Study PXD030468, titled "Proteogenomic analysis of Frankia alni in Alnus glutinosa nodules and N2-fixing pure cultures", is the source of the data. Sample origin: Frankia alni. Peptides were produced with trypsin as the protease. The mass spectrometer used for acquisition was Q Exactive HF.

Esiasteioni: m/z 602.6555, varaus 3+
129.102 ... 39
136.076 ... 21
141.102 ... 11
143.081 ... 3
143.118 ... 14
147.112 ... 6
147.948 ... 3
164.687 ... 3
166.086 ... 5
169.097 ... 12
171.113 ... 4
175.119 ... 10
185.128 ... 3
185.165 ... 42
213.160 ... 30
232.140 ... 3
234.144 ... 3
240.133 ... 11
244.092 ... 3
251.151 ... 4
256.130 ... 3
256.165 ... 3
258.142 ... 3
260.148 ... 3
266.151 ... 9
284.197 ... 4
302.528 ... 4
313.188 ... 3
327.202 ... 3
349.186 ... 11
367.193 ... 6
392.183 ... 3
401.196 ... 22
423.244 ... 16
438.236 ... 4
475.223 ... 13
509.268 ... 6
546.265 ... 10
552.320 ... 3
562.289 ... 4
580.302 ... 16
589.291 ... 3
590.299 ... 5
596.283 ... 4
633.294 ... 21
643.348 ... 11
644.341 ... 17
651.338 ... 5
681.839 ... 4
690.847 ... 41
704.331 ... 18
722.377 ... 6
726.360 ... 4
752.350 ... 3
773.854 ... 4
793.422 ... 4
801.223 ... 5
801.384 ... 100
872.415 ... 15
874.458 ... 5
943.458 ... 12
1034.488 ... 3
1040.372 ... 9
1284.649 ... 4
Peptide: VIAAAPPATAAAPASAGGERG
Est. probability: 99%
Modifications: none | Elemental formula: C77H128N24O26 | Calculated mass: 1804.9432 Da | Precursor mass error: +0.8 ppm | Cleavages seen: 12 of 20 | Species: Frankia alni | Precursor neutral mass: 1804.945 Da
What each peak is:
y2 +RG 232.14
y5 +GGE 475.22
y6 +A 546.27
y7 +S 633.29
y8 +A 704.33
y9 +P 801.38
y9++ 401.20
y10 +A 872.42
y11 +A 943.46
y16++ 690.85
y17++ +A 726.36
b2 +VI 213.16
b3 +A 284.20
y16-H2O++ 681.84
a2 185.17
internal AP-CO 141.10
internal AA 143.08
internal AP 169.10
internal IA 185.13
internal AAP 240.13
internal GGE 244.09
internal PAS 256.13
internal IAA 256.17
internal APP 266.15
internal IAAA 327.20
internal PPATA 438.24
internal PPATAA 509.27